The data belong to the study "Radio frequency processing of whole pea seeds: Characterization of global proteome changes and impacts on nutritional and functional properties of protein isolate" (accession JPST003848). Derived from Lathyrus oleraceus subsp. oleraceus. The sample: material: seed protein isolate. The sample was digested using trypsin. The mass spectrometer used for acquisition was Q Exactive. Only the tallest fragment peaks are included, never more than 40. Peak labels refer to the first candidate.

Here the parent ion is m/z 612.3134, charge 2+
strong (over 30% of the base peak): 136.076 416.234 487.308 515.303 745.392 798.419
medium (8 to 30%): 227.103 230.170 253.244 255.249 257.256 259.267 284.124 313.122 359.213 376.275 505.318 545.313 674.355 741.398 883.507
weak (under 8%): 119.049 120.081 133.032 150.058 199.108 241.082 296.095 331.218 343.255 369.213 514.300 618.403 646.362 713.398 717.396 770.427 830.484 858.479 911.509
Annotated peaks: y1 +M (150.06), y2 +Y (313.12), b1 +[+229.1629]-E (359.21), b2 +G (416.23), b3 +V (515.30), b5 +PE (741.40), b6 +G (798.42), b7 +L (911.51), a1 (331.22), a3 (487.31), a5 (713.40), a6 (770.43), a7 (883.51), internal PE-CO (199.11), internal PE (227.10), internal PEG (284.12), immonium Y (136.08), cleaved tag (230.17)
Proposed peptide: [+229.1629]-EGVPEGLYM
Probability: 0.99
Elemental formula: C52[13C]4H87N10[15N]O17S; Calculated monoisotopic mass: 1222.6107 Da; Precursor mass error: +1.3 ppm; Intensity explained: 69%; Bond coverage: 7 of 8